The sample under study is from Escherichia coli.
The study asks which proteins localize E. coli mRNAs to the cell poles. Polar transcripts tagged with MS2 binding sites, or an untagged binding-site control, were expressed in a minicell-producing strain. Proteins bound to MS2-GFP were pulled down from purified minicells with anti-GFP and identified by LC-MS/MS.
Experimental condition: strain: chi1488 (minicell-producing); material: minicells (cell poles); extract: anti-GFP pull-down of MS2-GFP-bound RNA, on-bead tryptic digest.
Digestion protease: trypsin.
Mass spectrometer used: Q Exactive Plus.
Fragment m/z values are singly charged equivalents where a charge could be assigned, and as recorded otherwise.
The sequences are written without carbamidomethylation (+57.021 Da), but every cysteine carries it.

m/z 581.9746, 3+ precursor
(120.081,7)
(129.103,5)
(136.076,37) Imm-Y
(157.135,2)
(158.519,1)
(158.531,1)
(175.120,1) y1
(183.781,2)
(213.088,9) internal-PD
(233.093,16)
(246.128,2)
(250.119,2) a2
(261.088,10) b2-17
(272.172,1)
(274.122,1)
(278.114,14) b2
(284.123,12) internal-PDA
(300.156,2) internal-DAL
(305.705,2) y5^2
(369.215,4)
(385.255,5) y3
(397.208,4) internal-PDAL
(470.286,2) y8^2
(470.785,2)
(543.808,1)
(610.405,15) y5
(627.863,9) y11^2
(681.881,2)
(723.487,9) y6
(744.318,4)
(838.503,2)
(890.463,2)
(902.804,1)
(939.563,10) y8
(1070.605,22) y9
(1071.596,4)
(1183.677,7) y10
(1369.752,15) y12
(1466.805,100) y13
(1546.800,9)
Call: YNPDALMTDLPKPLR
Conf.: 99%
PTMs: none | Calculated mass: 1742.9025 Da | Backbone bonds with an ion: 10 of 14 | Protein match: ATP-dependent RNA helicase RhlB (rhlB, Q8XAT4) | Position in protein: 384-398 | Stretches of unproven order: Y1-N2, T8-D9, P11-K12, P13-L14